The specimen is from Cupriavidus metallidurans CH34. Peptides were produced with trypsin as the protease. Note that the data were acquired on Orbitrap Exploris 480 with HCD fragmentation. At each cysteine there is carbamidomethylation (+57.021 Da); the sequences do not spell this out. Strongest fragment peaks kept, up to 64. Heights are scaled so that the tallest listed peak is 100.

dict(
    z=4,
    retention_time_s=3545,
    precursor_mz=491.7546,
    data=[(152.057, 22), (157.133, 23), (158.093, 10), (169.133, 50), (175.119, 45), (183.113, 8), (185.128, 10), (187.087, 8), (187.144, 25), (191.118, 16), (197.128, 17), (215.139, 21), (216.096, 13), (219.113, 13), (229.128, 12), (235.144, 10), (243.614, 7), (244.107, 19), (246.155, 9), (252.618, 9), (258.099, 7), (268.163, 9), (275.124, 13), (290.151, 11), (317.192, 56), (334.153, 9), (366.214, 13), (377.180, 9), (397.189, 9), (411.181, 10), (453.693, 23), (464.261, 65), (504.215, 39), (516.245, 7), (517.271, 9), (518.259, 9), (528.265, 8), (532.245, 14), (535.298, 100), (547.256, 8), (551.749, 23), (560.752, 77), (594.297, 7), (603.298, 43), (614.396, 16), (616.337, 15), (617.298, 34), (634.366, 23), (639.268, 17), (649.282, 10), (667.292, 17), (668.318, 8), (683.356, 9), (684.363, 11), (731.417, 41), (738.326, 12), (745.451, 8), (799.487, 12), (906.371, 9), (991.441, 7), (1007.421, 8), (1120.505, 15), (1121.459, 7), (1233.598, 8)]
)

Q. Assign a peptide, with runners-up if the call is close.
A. LTGTSHAEHEGLPVAFAAR (very high)

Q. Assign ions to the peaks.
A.
- 175.119: y1
- 246.155: y2
- 317.192: y3
- 464.261: y4
- 535.298: y5
- 634.366: y6
- 731.417: y7
- 366.214: y7++
- 684.363: y13++
- 215.139: b2
- 532.245: b10++
- 1120.505: b11
- 560.752: b11++
- 1233.598: b12
- 617.298: b12++
- 158.093: y1-NH3
- 229.128: y2-NH3
- 197.128: b2-H2O
- 290.151: b6-H2O++
- 551.749: b11-H2O++
- 187.144: a2
- 191.118: int AF-CO
- 219.113: int AF
- 268.163: int GLP